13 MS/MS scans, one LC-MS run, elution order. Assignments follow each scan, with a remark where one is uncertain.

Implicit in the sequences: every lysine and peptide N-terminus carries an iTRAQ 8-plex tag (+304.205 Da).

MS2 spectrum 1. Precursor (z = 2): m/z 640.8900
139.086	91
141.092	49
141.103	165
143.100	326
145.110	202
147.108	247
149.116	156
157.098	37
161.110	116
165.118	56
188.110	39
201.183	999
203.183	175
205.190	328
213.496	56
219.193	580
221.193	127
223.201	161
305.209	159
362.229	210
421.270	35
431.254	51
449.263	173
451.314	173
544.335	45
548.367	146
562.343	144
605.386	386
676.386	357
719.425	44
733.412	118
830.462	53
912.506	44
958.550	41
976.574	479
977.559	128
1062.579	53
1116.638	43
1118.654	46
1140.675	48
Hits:
  GSINPGK	70%
  GSLNPGK	30%
Leucine and isoleucine cannot be told apart here.
Fragment matches for the first candidate: 305.209 -> tag ion, 362.229 -> b1, 421.270 -> a2, 431.254 -> b2-H2O, 449.263 -> b2, 451.314 -> y1, 544.335 -> b3-H2O, 562.343 -> b3, 605.386 -> y3, 676.386 -> b4, 719.425 -> y4, 830.462 -> b6

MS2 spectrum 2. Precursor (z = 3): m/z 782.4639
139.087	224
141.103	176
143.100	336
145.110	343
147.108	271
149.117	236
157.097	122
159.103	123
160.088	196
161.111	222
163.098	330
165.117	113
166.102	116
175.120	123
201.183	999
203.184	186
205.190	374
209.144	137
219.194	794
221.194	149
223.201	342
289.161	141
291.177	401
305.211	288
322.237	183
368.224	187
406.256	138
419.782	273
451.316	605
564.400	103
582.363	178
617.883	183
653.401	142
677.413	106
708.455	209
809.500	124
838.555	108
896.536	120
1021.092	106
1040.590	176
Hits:
  TKPVEAAGSSTGSIK	99%
Fragment matches: 305.211 -> tag ion, 406.256 -> b1, 419.782 -> b2++, 451.316 -> y1, 564.400 -> y2, 582.363 -> b5++, 617.883 -> b6++, 653.401 -> b7++, 708.455 -> y4, 809.500 -> y5, 838.555 -> b2, 896.536 -> y6, 1040.590 -> y8

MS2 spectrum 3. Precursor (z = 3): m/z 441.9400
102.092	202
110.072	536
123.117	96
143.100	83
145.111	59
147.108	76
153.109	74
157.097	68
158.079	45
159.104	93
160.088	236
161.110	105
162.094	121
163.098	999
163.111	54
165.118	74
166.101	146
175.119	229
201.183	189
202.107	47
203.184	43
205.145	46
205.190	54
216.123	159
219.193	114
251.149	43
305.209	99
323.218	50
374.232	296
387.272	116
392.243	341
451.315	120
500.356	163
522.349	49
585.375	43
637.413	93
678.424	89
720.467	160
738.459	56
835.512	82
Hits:
  SPPTHLLVR	99%
Fragment matches: 110.072 -> imm H, 175.119 -> y1, 387.272 -> y3, 392.243 -> b1, 500.356 -> y4, 637.413 -> y5, 738.459 -> y6, 835.512 -> y7

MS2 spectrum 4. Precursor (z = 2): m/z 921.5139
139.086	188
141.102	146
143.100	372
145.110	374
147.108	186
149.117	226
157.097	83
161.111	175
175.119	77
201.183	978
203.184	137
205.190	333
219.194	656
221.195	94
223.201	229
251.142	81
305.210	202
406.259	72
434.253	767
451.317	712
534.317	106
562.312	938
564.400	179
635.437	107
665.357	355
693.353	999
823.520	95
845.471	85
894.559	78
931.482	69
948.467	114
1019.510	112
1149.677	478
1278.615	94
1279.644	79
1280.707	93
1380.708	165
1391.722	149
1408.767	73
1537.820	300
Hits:
  EQMPGTASTAIK	99%
Fragment matches: 305.210 -> tag ion, 406.259 -> a1, 434.253 -> b1, 451.317 -> y1, 534.317 -> a2, 562.312 -> b2, 564.400 -> y2, 635.437 -> y3, 665.357 -> a3, 693.353 -> b3, 823.520 -> y5, 894.559 -> y6, 948.467 -> b6, 1019.510 -> b7, 1149.677 -> y9, 1278.615 -> b10, 1280.707 -> y10, 1391.722 -> b11, 1408.767 -> y11

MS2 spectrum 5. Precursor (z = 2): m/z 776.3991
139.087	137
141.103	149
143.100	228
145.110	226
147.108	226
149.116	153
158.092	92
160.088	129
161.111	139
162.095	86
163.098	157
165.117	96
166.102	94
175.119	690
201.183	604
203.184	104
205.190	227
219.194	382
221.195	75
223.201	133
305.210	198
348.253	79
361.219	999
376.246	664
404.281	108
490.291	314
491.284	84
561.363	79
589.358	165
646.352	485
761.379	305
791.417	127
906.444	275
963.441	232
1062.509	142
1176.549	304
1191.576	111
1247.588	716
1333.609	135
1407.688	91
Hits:
  ANVSDDVADSVR	99%
Fragment matches: 158.092 -> y1-NH3, 175.119 -> y1, 305.210 -> tag ion, 348.253 -> a1, 361.219 -> y3, 376.246 -> b1, 490.291 -> b2, 561.363 -> a3, 589.358 -> b3, 646.352 -> y6, 761.379 -> y7, 791.417 -> b5, 906.444 -> b6, 963.441 -> y9, 1062.509 -> y10, 1176.549 -> y11, 1191.576 -> b9

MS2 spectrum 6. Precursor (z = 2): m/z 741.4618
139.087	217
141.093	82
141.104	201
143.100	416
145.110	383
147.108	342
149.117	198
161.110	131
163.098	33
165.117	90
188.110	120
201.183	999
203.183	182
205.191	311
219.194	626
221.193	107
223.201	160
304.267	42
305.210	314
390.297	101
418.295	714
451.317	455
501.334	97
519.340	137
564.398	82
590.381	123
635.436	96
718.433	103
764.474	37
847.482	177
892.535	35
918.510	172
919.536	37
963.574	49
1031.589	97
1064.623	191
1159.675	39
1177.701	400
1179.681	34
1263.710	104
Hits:
  ITAQEALK	99%
Fragment matches: 305.210 -> tag ion, 390.297 -> a1, 418.295 -> b1, 451.317 -> y1, 501.334 -> b2-H2O, 519.340 -> b2, 564.398 -> y2, 590.381 -> b3, 635.436 -> y3, 718.433 -> b4, 764.474 -> y4, 847.482 -> b5, 892.535 -> y5, 918.510 -> b6, 963.574 -> y6, 1031.589 -> b7, 1064.623 -> y7

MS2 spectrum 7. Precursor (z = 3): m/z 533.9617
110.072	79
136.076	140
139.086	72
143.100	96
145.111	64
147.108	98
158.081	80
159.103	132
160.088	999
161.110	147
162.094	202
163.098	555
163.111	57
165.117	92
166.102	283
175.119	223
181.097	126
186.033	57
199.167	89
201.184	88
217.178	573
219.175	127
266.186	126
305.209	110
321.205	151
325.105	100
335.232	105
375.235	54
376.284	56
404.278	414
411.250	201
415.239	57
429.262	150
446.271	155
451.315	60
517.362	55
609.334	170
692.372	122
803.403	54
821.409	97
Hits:
  VLTPEM[Oxidation]YASLR	99%
Fragment matches: 136.076 -> imm Y, 175.119 -> y1, 305.209 -> tag ion, 375.235 -> y3, 376.284 -> a1, 404.278 -> b1, 446.271 -> y4, 517.362 -> b2, 609.334 -> y5, 692.372 -> y6-CH4SO, 821.409 -> y7-CH4SO

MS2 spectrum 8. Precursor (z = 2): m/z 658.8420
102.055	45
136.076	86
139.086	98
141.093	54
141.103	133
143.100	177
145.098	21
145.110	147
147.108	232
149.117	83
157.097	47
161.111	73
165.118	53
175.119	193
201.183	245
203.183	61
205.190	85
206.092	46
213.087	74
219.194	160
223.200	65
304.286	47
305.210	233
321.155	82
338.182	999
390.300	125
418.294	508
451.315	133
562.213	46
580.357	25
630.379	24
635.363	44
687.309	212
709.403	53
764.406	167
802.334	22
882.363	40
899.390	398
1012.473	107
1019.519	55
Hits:
  IPDFSDYR	99%
Fragment matches: 136.076 -> imm Y, 175.119 -> y1, 213.087 -> internal PD, 305.210 -> tag ion, 321.155 -> y2-NH3, 338.182 -> y2, 390.300 -> a1, 418.294 -> b1, 562.213 -> internal PDFSD, 630.379 -> b3, 687.309 -> y5, 802.334 -> y6, 882.363 -> y7-NH3, 899.390 -> y7

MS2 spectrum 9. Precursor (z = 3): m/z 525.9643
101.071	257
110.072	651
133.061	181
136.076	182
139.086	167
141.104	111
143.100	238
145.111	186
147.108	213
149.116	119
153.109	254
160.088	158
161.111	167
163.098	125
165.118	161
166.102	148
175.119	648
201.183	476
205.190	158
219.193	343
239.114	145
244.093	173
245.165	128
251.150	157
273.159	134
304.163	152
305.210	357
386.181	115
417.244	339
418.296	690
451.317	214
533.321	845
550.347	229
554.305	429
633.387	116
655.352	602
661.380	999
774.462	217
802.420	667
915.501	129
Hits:
  IDQIFTHLER	99%
Fragment matches: 101.071 -> imm Q, 110.072 -> imm H, 175.119 -> y1, 239.114 -> internal TH, 244.093 -> internal DQ, 251.150 -> internal HL, 304.163 -> y2, 305.210 -> tag ion, 386.181 -> internal FTH, 417.244 -> y3, 418.296 -> b1, 533.321 -> b2, 554.305 -> y4, 633.387 -> a3, 655.352 -> y5, 661.380 -> b3, 774.462 -> b4, 802.420 -> y6, 915.501 -> y7

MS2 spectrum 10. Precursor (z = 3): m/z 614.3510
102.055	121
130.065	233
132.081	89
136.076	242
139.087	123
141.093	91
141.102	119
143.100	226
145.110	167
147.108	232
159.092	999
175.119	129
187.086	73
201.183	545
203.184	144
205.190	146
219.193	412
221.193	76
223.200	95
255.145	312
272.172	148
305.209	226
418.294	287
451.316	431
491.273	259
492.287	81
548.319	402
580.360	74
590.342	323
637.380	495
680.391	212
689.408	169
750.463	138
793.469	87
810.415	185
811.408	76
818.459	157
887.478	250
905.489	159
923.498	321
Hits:
  ADVVESWIGEK	90%
Fragment matches: 102.055 -> imm E, 159.092 -> imm W, 305.209 -> tag ion, 451.316 -> y1, 491.273 -> b2, 580.360 -> y2, 590.342 -> b3, 637.380 -> y3, 689.408 -> b4, 750.463 -> y4, 818.459 -> b5, 887.478 -> b6-H2O, 905.489 -> b6

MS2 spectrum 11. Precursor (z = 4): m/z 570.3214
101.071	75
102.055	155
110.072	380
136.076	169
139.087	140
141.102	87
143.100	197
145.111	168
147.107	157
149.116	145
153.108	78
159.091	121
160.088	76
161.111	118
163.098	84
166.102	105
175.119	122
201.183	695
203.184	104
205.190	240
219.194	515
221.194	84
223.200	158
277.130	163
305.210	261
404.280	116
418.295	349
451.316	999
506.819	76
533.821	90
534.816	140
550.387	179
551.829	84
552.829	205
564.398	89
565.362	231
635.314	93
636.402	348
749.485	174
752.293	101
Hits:
  LFAIPWHSEDVEVK	90%
Fragment matches: 102.055 -> imm E, 110.072 -> imm H, 159.091 -> imm W, 305.210 -> tag ion, 418.295 -> b1, 451.316 -> y1, 550.387 -> y2, 565.362 -> b2, 636.402 -> b3, 749.485 -> b4, 752.293 -> internal PWHSED

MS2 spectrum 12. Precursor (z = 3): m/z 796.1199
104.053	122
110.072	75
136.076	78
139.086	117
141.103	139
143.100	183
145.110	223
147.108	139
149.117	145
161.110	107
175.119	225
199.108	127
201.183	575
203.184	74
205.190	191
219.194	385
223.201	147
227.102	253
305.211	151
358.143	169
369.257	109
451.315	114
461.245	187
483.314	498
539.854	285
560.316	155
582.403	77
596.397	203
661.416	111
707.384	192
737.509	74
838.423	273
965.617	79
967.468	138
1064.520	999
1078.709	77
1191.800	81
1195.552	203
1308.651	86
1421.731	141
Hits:
  KIDLLMPEMFVAGSAR	99%
Fragment matches: 104.053 -> imm M, 175.119 -> y1, 199.108 -> internal PE-CO, 227.102 -> internal PE, 305.211 -> tag ion, 358.143 -> internal MPE, 369.257 -> b1++, 461.245 -> y5, 483.314 -> b3++, 539.854 -> b4++, 560.316 -> y6, 596.397 -> b5++, 707.384 -> y7, 737.509 -> b1, 838.423 -> y8, 965.617 -> b3, 967.468 -> y9, 1064.520 -> y10, 1078.709 -> b4, 1191.800 -> b5, 1195.552 -> y11, 1308.651 -> y12, 1421.731 -> y13

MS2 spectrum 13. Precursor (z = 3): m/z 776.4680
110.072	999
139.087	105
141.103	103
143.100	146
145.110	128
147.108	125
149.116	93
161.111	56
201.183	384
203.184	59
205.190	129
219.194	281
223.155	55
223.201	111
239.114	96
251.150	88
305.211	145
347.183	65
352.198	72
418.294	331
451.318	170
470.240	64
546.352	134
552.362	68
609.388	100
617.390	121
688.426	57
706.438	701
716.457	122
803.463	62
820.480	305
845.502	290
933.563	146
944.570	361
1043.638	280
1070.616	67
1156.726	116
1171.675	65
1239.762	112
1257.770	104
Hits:
  IQAVEVVITHLNPGTK	99%
Fragment matches: 110.072 -> imm H, 223.155 -> internal HL-CO, 239.114 -> internal TH, 251.150 -> internal HL, 305.211 -> tag ion, 352.198 -> internal ITH, 418.294 -> b1, 451.318 -> y1, 546.352 -> b2, 552.362 -> y2, 609.388 -> y3, 617.390 -> b3, 688.426 -> y4-H2O, 706.438 -> y4, 716.457 -> b4, 803.463 -> y5-NH3, 820.480 -> y5, 845.502 -> b5, 933.563 -> y6, 944.570 -> b6, 1043.638 -> b7, 1070.616 -> y7, 1156.726 -> b8, 1171.675 -> y8, 1239.762 -> b9-H2O, 1257.770 -> b9

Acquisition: The sample is from Acanthochromis polyacanthus. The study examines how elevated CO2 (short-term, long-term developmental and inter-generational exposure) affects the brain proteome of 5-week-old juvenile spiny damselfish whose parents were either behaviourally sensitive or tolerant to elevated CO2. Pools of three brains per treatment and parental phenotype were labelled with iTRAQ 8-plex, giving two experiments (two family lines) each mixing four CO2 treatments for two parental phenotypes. Recorded for this sample: material: whole brain; time: juvenile, 5 weeks old; extract: protein, tryptic peptides, SCX fractionated; mixed channels: control and elevated CO2 (short-term, long-term, inter-generational) for sensitive and tolerant parental phenotypes. The digest was prepared with trypsin. The spectra were recorded on Q Exactive HF.